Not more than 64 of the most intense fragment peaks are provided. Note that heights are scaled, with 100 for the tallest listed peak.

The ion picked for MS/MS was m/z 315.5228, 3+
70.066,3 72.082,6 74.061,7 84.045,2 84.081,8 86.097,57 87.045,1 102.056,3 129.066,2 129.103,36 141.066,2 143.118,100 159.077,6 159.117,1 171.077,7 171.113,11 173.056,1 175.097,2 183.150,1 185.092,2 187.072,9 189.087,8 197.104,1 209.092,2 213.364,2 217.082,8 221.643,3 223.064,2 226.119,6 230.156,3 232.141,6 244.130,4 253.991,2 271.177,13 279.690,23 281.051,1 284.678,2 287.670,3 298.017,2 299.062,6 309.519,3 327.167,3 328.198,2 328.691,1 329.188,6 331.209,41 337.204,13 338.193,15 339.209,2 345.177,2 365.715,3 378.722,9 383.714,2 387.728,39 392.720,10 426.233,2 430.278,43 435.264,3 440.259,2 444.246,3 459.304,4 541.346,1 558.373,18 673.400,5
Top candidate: GLTDKVGRV [99%]
Modifications: none
Elemental formula: C40H73N13O13
Theoretical neutral mass: 943.5451 Da
Precursor mass error: +1.6 ppm
Intensity explained: 72%
Backbone bonds with an ion: 5 of 8
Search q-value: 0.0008
Protein match: DNA-directed RNA polymerase I subunit RPA1 (POLR1A, O95602)
Position in protein: 660-668
Organism: Homo sapiens
Annotation: 143.118 -> a2, 86.097 -> Imm-L/I, 430.278 -> y4, 331.209 -> y3, 387.728 -> y7^2, 279.690 -> y5^2, 558.373 -> y5, 337.204 -> y6^2, 271.177 -> y5-17^2, 171.113 -> b2, 378.722 -> y7-18^2, 217.082 -> internal TD, 189.087 -> internal TD-28, 84.081 -> Imm-K-17, 74.061 -> Imm-T, 72.082 -> Imm-V, 673.400 -> y6, 244.130 -> internal DK, 309.519 -> precursor-18^3, 327.167 -> internal TDK-18, 435.264 -> y8-18^2, 444.246 -> internal TDKV, 328.198 -> y6-18^2, 345.177 -> internal TDK, 541.346 -> y5-17, 328.691 -> y6-17^2

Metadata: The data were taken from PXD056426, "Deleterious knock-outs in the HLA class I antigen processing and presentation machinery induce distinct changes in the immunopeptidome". Sample organism: Homo sapiens. The study examines how knocking out single genes of the HLA class I antigen processing and presentation machinery (B2M, TAP1, TAP2, TAPBP, IRF2, PDIA3, ERAP1, GANAB, SPPL3, CANX, CALR) in isogenic HAP1 cells changes the presented immunopeptidome compared with wild type cells. Three biological replicates per clone were immunoprecipitated for HLA-I peptides and measured by DDA and DIA, alongside shotgun proteomics. Conditions of this sample: strain: HAP1; material: cultured cells; extract: HLA class I immunopeptides (W6/32 immunoprecipitation). The peptides went into the measurement without being digested by a protease. Instrument = Q Exactive HF; fragmentation = HCD.